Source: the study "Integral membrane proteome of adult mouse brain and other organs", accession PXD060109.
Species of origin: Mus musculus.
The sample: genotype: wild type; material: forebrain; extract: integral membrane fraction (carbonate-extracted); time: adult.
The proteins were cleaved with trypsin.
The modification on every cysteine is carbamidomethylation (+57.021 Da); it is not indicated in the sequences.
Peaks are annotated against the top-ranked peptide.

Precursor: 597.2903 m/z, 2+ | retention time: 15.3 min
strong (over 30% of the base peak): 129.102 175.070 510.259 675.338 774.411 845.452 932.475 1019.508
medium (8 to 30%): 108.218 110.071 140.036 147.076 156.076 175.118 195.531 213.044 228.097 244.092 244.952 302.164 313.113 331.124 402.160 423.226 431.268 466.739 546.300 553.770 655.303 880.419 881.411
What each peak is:
- y1 +R, 175.118
- y3 +QK, 431.268
- y4 +D, 546.300
- y5 +E, 675.338
- y6 +V, 774.411
- y7 +A, 845.452
- y7(2+), 423.226
- y8 +S, 932.475
- y8(2+), 466.739
- y9 +S, 1019.508
- y9(2+), 510.259
- y10(2+) +S, 553.770
- b2 +SS, 175.070
- b3-H2O, 244.092
- b4-H2O, 331.124
- b5-H2O, 402.160
- a2, 147.076
First choice: SSSSAVEDQKR - 0.99
Mods: none; Monoisotopic mass: 1192.5684 Da; Precursor error: -2.0 ppm; Matched intensity: 64%; Backbone bonds with an ion: 9 of 10; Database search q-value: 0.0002; Species: Mus musculus